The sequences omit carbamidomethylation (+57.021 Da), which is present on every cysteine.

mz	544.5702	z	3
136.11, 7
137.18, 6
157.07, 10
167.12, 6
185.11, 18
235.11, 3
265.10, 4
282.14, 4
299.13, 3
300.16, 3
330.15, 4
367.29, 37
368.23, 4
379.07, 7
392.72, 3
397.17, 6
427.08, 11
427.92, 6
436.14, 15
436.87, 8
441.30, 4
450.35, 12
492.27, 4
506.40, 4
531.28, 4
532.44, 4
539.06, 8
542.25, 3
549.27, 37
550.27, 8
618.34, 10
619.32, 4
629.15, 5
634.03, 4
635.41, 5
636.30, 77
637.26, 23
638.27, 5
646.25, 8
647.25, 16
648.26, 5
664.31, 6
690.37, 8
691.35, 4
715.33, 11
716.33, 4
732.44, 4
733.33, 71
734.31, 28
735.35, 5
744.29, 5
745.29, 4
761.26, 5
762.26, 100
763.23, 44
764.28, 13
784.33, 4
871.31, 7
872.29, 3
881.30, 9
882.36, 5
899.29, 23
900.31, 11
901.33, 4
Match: DR(+10.01)DYSDHPSGGSYR(+10.01)
Match probability: 0.99
Precursor error: +0.8 ppm
Intensity explained: 72%
Bond coverage: 9 of 13
Precursor neutral mass: 1630.689 Da
Annotated peaks: imm. Y (136.11) | y1-H2O+ (167.12) | y1+ (185.11) | b2-NH3+ (265.10) | b2+ (282.14) | y2-H2O+ (330.15) | y7++ (367.29) | b3+ (397.17) | y8++ (436.14) | b7++ (450.35) | y4+ (492.27) | y5-H2O+ (531.28) | y5+ (549.27) | y5+ iso1 (550.27) | y11++ or y6-H2O+ (618.34) | y6+ (636.30) | y6+ iso1 (637.26) | b5+ (647.25) | b5+ iso1 (648.26) | b13-H2O++ or y7-H2O+ (715.33) | y7+ (733.33) | b6-H2O+ (744.29) | b6+ (762.26) | b6+ iso1 (763.23) | b7-H2O+ (881.30) | b7+ (899.29) | b7+ iso1 (900.31)

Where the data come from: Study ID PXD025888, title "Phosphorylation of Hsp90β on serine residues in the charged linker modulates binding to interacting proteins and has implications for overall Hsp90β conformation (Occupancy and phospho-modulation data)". Material from Homo sapiens was analysed. Note that the instrument was Orbitrap Fusion. Fragment m/z values are accurate only to about 0.5.